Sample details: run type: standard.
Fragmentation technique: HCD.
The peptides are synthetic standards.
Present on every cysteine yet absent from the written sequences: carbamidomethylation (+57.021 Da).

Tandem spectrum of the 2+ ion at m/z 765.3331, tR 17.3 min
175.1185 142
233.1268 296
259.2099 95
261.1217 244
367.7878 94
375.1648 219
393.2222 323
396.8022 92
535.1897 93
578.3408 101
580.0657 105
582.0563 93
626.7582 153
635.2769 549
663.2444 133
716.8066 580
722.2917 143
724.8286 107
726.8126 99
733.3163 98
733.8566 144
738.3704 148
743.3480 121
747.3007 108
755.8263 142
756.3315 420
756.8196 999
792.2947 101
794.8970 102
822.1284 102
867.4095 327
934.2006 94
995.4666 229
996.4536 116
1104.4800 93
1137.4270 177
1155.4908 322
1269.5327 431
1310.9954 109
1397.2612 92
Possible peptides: {"PYNCQECGKAFR": 0.99}
Modifications: only the fixed ones | Calculated monoisotopic mass: 1528.6551 Da | Precursor error: -2.3 ppm | Intensity explained: 74% | Bonds covered: 9 of 11
Peak identities:
175.1185 y1 +R
393.2222 y3 +AF
578.3408 y5 +GK
738.3704 y6 +C
867.4095 y7 +E
995.4666 y8 +Q
1155.4908 y9 +C
1269.5327 y10 +N
635.2769 y10 2+
716.8066 y11 2+ +Y
261.1217 b2 +PY
375.1648 b3 +N
535.1897 b4 +C
663.2444 b5 +Q
792.2947 b6 +E
1137.4270 b9 +CGK
626.7582 y10-NH3 2+
233.1268 a2
756.3315 prec-H2O 2+
756.8196 prec-NH3 2+